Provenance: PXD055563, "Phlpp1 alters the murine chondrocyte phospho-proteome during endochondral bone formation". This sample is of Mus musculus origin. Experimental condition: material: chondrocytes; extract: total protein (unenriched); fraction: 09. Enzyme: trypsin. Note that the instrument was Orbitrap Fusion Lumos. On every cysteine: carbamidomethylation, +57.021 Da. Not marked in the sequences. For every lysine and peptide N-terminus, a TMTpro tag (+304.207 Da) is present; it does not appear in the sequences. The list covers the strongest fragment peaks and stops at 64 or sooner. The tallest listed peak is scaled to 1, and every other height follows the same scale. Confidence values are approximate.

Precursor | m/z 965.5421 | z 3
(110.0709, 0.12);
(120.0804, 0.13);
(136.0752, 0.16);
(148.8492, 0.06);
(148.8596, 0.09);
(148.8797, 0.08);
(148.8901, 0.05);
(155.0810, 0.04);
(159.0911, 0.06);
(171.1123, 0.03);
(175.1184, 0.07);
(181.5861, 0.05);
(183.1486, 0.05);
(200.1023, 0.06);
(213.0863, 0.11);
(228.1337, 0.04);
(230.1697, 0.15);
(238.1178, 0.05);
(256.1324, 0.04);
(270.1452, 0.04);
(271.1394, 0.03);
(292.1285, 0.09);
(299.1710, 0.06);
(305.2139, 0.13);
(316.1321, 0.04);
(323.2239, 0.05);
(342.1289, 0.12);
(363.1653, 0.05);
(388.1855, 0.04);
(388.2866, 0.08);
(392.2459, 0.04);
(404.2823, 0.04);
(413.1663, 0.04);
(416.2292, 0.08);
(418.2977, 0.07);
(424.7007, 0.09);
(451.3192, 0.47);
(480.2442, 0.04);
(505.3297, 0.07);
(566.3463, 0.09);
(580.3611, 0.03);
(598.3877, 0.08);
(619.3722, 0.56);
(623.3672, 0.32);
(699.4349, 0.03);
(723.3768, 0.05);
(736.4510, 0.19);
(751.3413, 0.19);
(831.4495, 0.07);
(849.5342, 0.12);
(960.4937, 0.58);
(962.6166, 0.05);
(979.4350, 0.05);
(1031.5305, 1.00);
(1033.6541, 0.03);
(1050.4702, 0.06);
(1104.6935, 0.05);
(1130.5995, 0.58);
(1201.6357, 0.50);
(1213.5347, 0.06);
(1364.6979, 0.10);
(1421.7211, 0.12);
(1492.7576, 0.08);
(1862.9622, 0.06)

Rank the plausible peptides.
- SINPDEAVAYGAAVQAAILIGDK [very high]

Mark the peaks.
136.0752 Imm-Y; 171.1123 int(AV); 200.1023 int(QA); 213.0863 int(PD); 228.1337 int(IN); 271.1394 int(QAA); 292.1285 int(AYG); 299.1710 int(AVQ); 305.2139 intact tag; 342.1289 int(PDE); 363.1653 int(AYGA); 392.2459 b1; 413.1663 int(PDEA); 451.3192 y1; 505.3297 b2; 566.3463 y2; 619.3722 b3; 623.3672 y3; 736.4510 y4; 831.4495 b5; 849.5342 y5; 960.4937 b6; 962.6166 y6; 1031.5305 b7; 1033.6541 y7; 1104.6935 y8; 1130.5995 b8; 1201.6357 b9; 1364.6979 b10; 1421.7211 b11; 1492.7576 b12

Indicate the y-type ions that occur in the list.
y1, y2, y3, y4, y5, y6, y7 and y8.

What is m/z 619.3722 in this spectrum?
The ion at m/z 619.3722 is b3, corresponding to the first 3 residues (SIN), charge 1+.

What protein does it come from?
Heat shock-related 70 kDa protein 2 (Hspa2, P17156), residues 365 to 387 (other genes whose proteins hold it: 1).

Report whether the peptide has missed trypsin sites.
It has none.